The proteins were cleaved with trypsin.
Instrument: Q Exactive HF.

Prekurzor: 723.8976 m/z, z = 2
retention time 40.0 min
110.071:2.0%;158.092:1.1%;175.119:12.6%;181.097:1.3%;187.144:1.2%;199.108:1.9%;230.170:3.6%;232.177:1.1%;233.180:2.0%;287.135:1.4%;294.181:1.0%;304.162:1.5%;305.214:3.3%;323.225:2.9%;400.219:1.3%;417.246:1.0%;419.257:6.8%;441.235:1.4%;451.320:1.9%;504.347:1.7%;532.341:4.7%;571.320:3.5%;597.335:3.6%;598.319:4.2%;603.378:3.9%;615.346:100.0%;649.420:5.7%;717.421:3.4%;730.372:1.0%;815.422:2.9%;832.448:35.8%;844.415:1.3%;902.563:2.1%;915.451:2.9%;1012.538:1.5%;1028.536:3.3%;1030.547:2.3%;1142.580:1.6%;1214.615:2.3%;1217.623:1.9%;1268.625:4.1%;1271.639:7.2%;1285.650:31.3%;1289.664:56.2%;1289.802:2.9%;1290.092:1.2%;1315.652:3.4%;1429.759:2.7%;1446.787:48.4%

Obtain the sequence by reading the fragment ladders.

The 2+ precursor at m/z 723.8976 corresponds to a neutral mass of 1445.781 Da.

From the C-terminus, the y series, with water plus one proton (19.018) as its origin:
y1 175.119: +156.101 = R
y2 304.162: +129.043 = E
y3 417.246: +113.084 = L/I
y5 615.346: +198.100 = a gap (could be P + T, in either order)
y6 730.372: +115.026 = D
y7 844.415: +114.043 = N
y8 915.451: +71.036 = A
y9 1028.536: +113.085 = L/I
MH+ minus the last y ion: 418.25 = N with the terminal +304.21

b series, reading in from the N-terminus, initial value a proton (1.007):
b1 419.257: +418.250 = N with the terminal +304.21
b2 532.341: +113.084 = L/I
b3 603.378: +71.037 = A
b4 717.421: +114.043 = N
b5 832.448: +115.027 = D
b7 1030.547: +198.099 = a gap (could be P + T, in either order)
Beyond the last b ion, up to the whole peptide (MH+, less water): 398.23 = residues left unassigned

Putting the steps together: (+304.21)-NLAND<gap 198.099>LER. This is not a full sequence. L stands for leucine or isoleucine, which have the same mass.

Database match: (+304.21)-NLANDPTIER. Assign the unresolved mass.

198.099: PT, 198.100 by calculation
Peptide mass: 1445.780 Da (calculated).

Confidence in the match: very high, 99%
Labelled peaks: 175.119 = y1 +R | 304.162 = y2 +E | 417.246 = y3 +I | 615.346 = y5 +PT | 730.372 = y6 +D | 844.415 = y7 +N | 915.451 = y8 +A | 1028.536 = y9 +L | 419.257 = b1 +(+304.21)-N | 532.341 = b2 +L | 603.378 = b3 +A | 717.421 = b4 +N | 832.448 = b5 +D | 1030.547 = b7 +PT | 158.092 = y1-NH3 | 287.135 = y2-NH3 | 400.219 = y3-NH3 | 597.335 = y5-H2O | 598.319 = y5-NH3 | 815.422 = b5-NH3 | 1012.538 = b7-H2O | 504.347 = a2 | 1446.787 = precursor | 181.097 = internal PT-H2O | 199.108 = internal PT | 441.235 = internal PTIE | 305.214 = tag ion